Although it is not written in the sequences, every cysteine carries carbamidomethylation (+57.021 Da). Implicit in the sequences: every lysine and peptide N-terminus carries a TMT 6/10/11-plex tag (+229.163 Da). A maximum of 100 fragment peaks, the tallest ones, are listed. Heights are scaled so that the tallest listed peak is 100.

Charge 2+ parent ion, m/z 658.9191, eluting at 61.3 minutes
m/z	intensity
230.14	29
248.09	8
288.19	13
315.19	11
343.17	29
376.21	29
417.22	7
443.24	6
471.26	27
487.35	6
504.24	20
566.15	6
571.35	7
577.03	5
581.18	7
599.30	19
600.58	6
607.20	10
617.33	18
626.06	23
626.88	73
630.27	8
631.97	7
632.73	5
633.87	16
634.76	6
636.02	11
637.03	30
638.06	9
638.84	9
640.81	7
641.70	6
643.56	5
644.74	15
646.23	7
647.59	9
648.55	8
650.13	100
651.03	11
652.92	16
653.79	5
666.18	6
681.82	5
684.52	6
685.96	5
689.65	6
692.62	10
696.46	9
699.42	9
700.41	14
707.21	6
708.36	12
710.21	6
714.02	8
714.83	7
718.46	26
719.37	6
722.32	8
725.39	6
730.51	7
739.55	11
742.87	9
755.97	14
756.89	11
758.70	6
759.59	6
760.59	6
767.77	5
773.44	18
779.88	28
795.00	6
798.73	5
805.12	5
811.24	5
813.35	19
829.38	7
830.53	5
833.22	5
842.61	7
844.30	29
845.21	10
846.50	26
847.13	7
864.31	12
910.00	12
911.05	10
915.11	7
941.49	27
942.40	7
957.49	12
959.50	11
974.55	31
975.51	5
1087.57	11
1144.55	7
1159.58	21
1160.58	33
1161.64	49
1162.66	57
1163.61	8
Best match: LQQTLQK 99%
Modified residues: only the fixed ones
Elemental formula: C53[13C]8H107N13[15N]2O16
Monoisotopic mass: 1315.8229 Da
Error: +0.5 ppm
Explained intensity: 32%
Organism: Homo sapiens
Matched peaks:
a1	315.19
b1	343.17
y1	376.21
a2	443.24
b2	471.26
y2	504.24
a3	571.35
b3	599.30
y3	617.33
prec-H2O^2+	650.13
b4 or y4-H2O	700.41
y4	718.46
y4 iso1	719.37
b5	813.35
y5-NH3	829.38
y5	846.50
b6	941.49
b6 iso1	942.40
y6-NH3	957.49
y6	974.55
y6 iso1	975.51

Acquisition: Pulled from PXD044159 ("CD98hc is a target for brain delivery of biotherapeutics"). Biological source: Homo sapiens. The peptides come from proteins digested with trypsin. Instrument: Orbitrap Fusion; fragmentation: CID. Expect fragment mass errors of up to 0.5 m/z.